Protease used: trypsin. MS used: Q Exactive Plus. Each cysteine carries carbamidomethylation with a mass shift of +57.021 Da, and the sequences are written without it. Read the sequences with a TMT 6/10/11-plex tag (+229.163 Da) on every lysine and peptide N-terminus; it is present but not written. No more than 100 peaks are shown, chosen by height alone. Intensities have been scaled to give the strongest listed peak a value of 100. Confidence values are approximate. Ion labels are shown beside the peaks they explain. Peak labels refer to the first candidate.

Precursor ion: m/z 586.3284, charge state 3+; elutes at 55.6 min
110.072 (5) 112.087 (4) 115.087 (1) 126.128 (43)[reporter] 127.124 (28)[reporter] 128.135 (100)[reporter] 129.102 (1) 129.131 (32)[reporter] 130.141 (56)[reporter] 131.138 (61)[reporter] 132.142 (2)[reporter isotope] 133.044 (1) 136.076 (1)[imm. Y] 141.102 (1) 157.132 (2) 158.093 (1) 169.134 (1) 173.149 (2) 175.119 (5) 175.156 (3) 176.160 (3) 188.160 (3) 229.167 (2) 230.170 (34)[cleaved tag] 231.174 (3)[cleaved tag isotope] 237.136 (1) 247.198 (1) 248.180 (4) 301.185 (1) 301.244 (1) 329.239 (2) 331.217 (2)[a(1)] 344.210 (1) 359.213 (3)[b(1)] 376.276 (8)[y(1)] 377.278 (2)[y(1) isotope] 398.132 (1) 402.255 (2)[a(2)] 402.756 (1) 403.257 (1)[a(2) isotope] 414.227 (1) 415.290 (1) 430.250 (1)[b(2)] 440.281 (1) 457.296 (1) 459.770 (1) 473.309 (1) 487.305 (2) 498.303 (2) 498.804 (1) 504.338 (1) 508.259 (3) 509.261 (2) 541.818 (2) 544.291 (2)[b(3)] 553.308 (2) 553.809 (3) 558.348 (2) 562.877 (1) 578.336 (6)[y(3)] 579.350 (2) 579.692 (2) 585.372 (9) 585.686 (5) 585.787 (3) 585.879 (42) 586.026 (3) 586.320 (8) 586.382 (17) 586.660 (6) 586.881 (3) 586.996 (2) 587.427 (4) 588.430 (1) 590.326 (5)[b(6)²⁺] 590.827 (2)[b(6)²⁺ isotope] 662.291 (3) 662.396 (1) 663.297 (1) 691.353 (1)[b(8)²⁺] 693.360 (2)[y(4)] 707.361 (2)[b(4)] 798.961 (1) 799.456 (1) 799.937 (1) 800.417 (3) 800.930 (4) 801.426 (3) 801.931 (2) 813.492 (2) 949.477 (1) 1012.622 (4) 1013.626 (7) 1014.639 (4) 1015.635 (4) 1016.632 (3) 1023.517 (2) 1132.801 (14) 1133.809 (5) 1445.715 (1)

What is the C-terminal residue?
The residue is lysine (K).

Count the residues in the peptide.
9 residues long.

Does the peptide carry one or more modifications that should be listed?
Yes. The peptide carries the following: deamidation on N6.

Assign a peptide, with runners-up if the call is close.
EANYKN(+0.98)SDK - near certain, 99%

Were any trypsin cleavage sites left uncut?
Yes, 1: after K5.

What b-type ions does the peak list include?
b1, b2, b3, b4, b6 and b8.

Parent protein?
Serum amyloid A protein (SAA1, P19708), residues 43 to 51; it is shared, with other genes numbering 5.

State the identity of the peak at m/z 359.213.
The signal at m/z 359.213 corresponds to b(1), namely the first residue (E), charge 1+.